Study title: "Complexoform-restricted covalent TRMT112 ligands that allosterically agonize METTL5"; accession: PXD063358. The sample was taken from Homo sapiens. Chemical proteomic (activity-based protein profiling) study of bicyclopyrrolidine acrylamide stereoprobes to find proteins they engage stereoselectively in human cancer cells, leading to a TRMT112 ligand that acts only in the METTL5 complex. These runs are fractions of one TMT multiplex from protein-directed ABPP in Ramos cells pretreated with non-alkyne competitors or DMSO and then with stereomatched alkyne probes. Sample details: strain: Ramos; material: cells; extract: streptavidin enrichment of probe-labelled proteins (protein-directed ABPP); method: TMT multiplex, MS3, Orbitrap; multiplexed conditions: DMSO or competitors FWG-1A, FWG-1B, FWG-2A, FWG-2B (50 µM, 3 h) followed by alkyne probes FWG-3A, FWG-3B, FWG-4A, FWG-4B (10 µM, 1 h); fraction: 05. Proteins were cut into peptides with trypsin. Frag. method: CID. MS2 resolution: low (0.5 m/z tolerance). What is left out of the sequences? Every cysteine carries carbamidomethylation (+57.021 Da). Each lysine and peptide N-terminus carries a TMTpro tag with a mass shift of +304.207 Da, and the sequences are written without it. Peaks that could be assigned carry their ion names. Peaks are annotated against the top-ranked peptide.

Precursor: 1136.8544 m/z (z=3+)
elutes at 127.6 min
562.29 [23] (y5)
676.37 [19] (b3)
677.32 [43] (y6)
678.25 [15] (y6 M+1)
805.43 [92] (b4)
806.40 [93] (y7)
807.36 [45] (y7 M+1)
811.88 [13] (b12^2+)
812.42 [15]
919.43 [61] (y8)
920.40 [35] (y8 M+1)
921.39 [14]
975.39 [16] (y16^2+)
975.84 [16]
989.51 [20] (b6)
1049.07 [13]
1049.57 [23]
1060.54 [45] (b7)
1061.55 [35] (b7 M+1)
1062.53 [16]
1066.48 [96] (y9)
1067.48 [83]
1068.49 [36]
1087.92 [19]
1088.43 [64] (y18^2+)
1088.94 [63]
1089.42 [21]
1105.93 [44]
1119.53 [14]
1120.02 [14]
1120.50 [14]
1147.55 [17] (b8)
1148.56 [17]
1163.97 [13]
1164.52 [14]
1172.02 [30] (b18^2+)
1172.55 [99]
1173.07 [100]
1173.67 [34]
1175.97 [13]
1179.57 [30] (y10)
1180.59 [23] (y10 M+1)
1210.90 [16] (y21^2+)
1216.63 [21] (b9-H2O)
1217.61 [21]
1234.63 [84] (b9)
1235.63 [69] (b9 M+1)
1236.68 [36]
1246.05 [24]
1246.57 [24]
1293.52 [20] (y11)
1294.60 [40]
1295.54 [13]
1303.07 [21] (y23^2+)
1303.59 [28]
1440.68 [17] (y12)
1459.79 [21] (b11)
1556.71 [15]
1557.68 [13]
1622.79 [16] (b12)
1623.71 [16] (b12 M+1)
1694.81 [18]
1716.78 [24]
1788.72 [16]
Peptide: LEEEPSASSPQYACDFNLFLEDSADNR
Est. probability: 99%
Theoretical neutral mass: 3407.5424 Da
Precursor error: -0.3 ppm
Cleavages seen: 16 of 26
Taxon: Homo sapiens